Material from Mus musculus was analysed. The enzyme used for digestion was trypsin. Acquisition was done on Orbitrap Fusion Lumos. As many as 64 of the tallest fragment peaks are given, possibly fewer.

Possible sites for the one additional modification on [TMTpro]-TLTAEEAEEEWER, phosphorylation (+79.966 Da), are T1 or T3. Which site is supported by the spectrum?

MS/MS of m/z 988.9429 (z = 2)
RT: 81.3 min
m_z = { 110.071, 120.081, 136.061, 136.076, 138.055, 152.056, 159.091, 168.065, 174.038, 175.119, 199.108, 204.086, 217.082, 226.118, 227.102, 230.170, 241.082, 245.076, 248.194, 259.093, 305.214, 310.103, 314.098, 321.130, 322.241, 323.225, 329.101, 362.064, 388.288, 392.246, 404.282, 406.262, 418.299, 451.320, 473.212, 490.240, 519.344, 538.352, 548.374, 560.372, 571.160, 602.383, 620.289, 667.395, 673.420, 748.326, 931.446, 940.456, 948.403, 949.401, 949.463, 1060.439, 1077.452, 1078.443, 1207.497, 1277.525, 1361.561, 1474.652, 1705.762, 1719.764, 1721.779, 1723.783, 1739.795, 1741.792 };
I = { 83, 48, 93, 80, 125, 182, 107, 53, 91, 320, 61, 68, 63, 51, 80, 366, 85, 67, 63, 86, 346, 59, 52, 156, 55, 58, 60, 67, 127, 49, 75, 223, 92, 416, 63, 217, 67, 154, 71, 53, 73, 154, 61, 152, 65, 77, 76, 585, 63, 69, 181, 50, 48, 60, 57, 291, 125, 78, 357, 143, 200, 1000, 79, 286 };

b1 at 406.262 and b2 at 519.344: consistent with T3, not with T1. So it is T3: [TMTpro]-TLT[Phospho]AEEAEEEWER.

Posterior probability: 99%
Peak annotations:
175.119 y1
490.240 y3
748.326 y5
948.403 y7
1077.452 y8
1277.525 y10
406.262 b1
519.344 b2
473.212 y3-NH3
602.383 b3-H3PO4
673.420 b4-H3PO4
159.091 immonium W
305.214 whole tag
949.401 y7 isotope